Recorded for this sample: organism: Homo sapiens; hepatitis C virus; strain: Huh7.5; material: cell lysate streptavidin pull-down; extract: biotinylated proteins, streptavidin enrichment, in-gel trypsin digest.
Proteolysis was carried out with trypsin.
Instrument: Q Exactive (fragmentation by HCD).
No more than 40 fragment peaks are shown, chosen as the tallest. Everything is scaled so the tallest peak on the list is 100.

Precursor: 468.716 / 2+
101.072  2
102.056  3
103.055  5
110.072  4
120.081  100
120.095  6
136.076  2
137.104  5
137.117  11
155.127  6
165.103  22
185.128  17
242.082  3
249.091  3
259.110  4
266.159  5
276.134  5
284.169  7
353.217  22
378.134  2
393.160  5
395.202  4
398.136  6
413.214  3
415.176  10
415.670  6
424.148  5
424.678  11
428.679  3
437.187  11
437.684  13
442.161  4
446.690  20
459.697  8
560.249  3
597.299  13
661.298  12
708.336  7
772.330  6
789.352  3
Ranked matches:
  FQTM[Oxidation]EEK[Label:13C(6)15N(2)] (near certain)
Calculated monoisotopic mass: 935.4150 Da; Bond coverage: 6 of 6; From protein: Large ribosomal subunit protein uL3 (RPL3, P39023); Order not shown by the fragments: none
Explained peaks: 155.13 is y1, 284.17 is y2, 413.21 is y3, 560.25 is y4, 661.30 is y5, 789.35 is y6, 276.13 is b2, 137.12 is y1-H2O, 266.16 is y2-H2O, 395.20 is y3-H2O, 597.30 is y5-CH4SO, 772.33 is y6-NH3, 259.11 is b2-NH3, 249.09 is int. TM[Oxidation], 378.13 is int. TM[Oxidation]E, 101.07 is imm. Q, 102.06 is imm. E, 120.08 is imm. F